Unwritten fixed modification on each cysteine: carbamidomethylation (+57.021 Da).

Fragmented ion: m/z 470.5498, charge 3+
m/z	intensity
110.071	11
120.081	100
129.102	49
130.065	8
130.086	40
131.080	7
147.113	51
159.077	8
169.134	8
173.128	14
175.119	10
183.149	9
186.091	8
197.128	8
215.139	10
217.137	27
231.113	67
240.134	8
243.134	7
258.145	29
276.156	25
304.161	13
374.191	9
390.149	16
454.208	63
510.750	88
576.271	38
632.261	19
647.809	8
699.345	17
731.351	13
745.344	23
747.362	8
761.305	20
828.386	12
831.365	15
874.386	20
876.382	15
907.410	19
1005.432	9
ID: (-18.01)-EFMLCRWEEK (0.75)
Peak assignments: 147.113 y1, 276.156 y2, 374.191 y5^2+, 907.410 y6, 454.208 y6^2+, 510.750 y7^2+, 576.271 y8^2+, 390.149 b3, 1005.432 b7, 632.261 b9^2+, 129.102 y1-H2O, 130.086 y1-NH3, 258.145 y2-H2O, 231.113 a2, 120.081 imm. F

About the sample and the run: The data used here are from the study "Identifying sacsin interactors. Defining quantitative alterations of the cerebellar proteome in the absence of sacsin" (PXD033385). The study covers Homo sapiens and Mus musculus. Mouse cerebellum lysed in 8 M urea, in-solution trypsin digestion, label-free nLC-ESI-MS/MS on Orbitrap Exploris 480; sacsin immunoprecipitation eluates from differentiated SH-SY5Y cells analysed on Q Exactive HF. Sample details: strain: C57BL/6; material: cerebellum; genotype: wild type; extract: whole tissue lysate (8 M urea); method: Orbitrap Exploris 480. Proteolysis: trypsin. Fragmentation method: HCD.